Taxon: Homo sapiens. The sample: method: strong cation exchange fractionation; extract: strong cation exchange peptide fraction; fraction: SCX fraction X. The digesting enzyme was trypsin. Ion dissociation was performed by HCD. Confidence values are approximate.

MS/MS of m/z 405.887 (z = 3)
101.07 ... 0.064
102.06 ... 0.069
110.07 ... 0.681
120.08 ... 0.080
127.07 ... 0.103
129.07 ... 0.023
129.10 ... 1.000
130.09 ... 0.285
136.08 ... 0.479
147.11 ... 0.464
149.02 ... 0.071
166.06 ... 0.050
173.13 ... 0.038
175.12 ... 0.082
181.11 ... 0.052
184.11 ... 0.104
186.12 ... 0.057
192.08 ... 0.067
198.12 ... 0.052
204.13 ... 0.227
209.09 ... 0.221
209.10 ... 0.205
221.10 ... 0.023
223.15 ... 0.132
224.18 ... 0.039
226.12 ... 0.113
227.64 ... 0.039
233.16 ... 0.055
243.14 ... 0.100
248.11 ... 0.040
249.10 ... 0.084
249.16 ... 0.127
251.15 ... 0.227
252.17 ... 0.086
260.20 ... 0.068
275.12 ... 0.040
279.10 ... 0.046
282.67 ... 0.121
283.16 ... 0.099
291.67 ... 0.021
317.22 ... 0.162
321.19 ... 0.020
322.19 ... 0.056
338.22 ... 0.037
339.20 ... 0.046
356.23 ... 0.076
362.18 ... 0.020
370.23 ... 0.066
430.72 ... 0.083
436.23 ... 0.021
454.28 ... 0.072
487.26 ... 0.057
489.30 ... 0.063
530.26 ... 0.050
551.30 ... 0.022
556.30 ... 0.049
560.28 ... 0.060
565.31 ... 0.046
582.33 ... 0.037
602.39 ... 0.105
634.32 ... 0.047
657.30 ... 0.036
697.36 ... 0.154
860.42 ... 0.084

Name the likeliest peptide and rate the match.
1) NKLYDQHLGK: secure, 99%

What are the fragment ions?
101.07 imm(Q) | 110.07 imm(H) | 129.10 y1-H2O | 130.09 y1-NH3 | 136.08 imm(Y) | 147.11 y1 | 186.12 y2-H2O | 204.13 y2 | 223.15 int HL-CO | 226.12 b2-NH3 | 227.64 y4++ | 243.14 b2 | 251.15 int HL | 279.10 int YD | 283.16 y5-NH3++ | 291.67 y5++ | 317.22 y3 | 338.22 b3-H2O | 339.20 b3-NH3 | 356.23 b3 | 430.72 y7++ | 436.23 int QHLG | 454.28 y4 | 487.26 y8++ | 565.31 y5-NH3 | 582.33 y5 | 634.32 b5 | 697.36 y6 | 860.42 y7

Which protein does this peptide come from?
Myosin-2 (MYH2, Q9UKX2), residues 553 to 562 (not unique: other genes encoding it, 3).

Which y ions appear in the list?
y1, y2, y3, y4, y5, y6, y7 and y8.

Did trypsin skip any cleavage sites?
Count: 1. Location: after K2.